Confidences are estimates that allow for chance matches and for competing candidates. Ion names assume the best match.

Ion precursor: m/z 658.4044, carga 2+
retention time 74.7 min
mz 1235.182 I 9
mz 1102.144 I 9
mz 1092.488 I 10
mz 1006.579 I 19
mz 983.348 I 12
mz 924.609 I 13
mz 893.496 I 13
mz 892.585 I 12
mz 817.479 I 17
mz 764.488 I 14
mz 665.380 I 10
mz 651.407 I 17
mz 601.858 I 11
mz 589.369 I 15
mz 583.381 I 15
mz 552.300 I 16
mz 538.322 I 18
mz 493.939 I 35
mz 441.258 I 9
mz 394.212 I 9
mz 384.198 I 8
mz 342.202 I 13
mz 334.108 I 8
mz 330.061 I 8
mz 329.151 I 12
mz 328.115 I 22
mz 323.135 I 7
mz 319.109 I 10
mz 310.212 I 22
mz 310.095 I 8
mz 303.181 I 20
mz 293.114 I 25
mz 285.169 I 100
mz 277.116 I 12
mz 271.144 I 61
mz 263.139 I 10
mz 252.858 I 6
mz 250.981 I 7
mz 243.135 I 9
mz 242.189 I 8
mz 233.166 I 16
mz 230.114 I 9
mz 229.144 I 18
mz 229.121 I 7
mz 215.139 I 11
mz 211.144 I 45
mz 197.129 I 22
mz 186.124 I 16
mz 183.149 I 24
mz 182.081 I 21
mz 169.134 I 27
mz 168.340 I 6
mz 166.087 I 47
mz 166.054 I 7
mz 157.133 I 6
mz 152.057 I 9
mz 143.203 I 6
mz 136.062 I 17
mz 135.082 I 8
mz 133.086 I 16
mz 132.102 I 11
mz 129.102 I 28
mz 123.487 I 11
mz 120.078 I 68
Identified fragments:
ion	m/z
y1	182.081
a2	183.149
b2	211.144
y2-H2O	293.114
b3	310.212
internal-IDI	342.202
b5	538.322
y4	552.300
y10^2+	601.858
b6	651.407
y5	665.380
b7	764.488
b8	892.585
y7	893.496
y8	1006.579
Peptide candidates:
1. LPVIDILKIEY, 0.99
Modified residues: none
Calculated monoisotopic mass: 1314.7799 Da
Error: +10.9 ppm
Protein's organism: Homo sapiens
Neutral mass: 1314.794 Da
Stretches of unproven order: I9-E10

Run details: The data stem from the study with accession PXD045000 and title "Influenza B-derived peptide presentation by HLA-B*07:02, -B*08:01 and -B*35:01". Source species: Homo sapiens. Recorded for this sample: strain: C1R.B*35:01; material: B-lymphoblastoid cells; genotype: transfected with HLA-B*35:01; treatment: uninfected; extract: HLA class I peptides immunopurified with W6/32 antibody; fraction: pool 1. The peptides were not produced by a protease digestion step. The instrument in this experiment was Q Exactive.